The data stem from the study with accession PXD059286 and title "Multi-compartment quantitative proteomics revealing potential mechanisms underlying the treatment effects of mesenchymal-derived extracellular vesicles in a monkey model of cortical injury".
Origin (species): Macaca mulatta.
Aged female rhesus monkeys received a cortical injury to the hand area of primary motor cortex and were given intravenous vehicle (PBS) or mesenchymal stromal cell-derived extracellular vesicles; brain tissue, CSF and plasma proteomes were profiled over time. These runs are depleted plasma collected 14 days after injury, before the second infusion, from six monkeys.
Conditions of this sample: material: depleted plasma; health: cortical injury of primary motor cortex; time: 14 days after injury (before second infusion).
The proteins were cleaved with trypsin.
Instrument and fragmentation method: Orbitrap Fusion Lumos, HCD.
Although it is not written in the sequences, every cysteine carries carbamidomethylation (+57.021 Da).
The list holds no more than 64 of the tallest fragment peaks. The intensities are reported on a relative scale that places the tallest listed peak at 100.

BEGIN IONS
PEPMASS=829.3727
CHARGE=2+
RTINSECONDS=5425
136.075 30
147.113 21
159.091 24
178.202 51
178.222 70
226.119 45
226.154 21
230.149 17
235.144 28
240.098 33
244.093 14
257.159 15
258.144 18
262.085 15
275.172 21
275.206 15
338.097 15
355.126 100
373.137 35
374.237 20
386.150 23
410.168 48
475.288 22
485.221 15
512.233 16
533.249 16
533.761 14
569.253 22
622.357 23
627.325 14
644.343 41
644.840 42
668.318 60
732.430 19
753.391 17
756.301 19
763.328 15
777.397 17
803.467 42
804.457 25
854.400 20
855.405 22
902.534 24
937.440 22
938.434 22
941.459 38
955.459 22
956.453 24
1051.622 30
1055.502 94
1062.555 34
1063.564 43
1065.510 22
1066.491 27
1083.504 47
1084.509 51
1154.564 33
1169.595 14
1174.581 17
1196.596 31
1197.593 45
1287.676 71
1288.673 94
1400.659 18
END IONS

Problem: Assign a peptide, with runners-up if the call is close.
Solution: EQDMVNGMMFTVQK [99%]

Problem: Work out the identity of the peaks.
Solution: {"y1": 147.113, "b2-H2O": 240.098, "y2-H2O": 257.159, "y2-NH3": 258.144, "y2": 275.172, "b3-H2O": 355.126, "b3": 373.137, "y3": 374.237, "y4": 475.288, "y5": 622.357, "y6": 753.391, "b7-H2O": 756.301, "y8": 941.459, "y9": 1055.502, "y10": 1154.564}